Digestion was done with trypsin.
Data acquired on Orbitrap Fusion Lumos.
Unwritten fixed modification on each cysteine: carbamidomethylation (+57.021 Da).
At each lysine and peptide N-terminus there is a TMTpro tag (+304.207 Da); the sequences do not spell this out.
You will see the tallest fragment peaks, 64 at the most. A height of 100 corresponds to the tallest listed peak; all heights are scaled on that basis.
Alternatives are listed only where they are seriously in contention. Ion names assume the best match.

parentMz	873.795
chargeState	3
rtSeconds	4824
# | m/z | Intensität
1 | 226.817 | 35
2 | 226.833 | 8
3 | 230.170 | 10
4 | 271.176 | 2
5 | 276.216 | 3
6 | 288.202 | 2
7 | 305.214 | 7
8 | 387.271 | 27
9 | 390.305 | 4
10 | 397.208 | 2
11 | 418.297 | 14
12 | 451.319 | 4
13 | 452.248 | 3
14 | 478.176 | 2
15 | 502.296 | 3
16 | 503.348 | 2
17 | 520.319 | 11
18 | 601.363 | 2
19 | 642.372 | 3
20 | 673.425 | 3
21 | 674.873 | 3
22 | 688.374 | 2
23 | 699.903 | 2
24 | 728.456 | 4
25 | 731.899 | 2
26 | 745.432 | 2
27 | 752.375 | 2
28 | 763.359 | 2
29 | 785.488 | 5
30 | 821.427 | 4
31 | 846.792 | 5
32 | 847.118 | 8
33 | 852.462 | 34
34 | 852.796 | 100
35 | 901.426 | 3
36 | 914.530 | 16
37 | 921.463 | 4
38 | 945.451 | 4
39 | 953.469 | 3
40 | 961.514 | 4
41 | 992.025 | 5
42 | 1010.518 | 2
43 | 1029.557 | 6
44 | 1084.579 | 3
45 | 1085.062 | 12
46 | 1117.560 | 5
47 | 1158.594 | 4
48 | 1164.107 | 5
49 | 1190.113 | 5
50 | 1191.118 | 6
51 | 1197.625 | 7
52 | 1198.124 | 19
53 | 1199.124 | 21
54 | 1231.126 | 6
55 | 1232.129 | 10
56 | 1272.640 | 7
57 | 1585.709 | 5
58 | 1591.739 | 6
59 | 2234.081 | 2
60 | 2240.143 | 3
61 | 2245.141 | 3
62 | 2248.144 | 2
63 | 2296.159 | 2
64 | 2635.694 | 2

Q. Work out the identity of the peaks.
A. 852.796: parent-CH4SO+++ 13C, 852.462: parent-CH4SO+++, 387.271: y3, 914.530: y8, 305.214: intact tag, 1272.640: y11, 1029.557: y9, 785.488: y7, 1158.594: y10, 1084.579: y15++, 953.469: b10++, 502.296: y4, 452.248: b1, 271.176: y2-NH3, 752.375: b3, 601.363: y5, 688.374: b3-CH4SO, 288.202: y2

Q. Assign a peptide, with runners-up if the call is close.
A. M[Oxidation]WNYKNEDEALVDVLR, probability 99%

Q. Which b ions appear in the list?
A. b1, b3 and b10.